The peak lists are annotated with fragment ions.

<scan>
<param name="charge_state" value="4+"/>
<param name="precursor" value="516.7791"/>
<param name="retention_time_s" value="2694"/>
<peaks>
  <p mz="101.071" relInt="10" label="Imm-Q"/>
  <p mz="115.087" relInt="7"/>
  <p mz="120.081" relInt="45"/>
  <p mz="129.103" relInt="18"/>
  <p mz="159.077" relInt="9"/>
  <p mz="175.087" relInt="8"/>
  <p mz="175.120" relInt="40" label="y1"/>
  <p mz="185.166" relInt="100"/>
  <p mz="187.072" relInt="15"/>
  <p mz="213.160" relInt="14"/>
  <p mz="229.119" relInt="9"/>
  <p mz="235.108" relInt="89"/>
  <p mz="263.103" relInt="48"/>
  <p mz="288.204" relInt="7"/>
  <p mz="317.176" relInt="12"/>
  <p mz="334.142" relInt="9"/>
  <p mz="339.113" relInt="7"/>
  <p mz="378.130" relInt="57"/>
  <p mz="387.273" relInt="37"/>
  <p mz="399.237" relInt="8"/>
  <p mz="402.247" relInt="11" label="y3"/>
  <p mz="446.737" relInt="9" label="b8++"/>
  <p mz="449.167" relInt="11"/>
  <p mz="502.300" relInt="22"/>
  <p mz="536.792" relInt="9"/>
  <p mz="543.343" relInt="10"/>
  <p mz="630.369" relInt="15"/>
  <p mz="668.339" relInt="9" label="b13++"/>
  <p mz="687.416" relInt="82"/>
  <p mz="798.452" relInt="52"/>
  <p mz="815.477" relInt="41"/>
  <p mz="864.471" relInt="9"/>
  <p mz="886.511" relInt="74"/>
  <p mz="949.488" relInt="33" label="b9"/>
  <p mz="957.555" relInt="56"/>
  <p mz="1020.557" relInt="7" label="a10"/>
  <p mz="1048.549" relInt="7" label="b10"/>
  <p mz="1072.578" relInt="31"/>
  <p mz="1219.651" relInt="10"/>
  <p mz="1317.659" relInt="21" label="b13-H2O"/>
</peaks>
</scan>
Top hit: DSSLRVPHGVEGTVIDVQR
Confidence: strong, 90%
PTMs: none | Elemental formula: C87H146N28O30 | Measured neutral mass: 2063.087 Da | Order not fixed by the main ion series: D1-H8, E11-T13, V14-D16, V17-Q18
Likely co-fragmented peptide: VIDFDAAQGKDVLR (3+), giving 213.16 -> b2; 288.20 -> y2; 387.27 -> y3; 502.30 -> y4; 687.42 -> y6; 815.48 -> y7; 886.51 -> y8; 957.56 -> y9; 1072.58 -> y10; 1219.65 -> y11

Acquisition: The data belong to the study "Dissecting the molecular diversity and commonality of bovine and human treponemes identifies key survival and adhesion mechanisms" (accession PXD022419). Recorded for this sample: material: cell pellet. Digestion protease: trypsin. For these measurements the instrument was Q Exactive.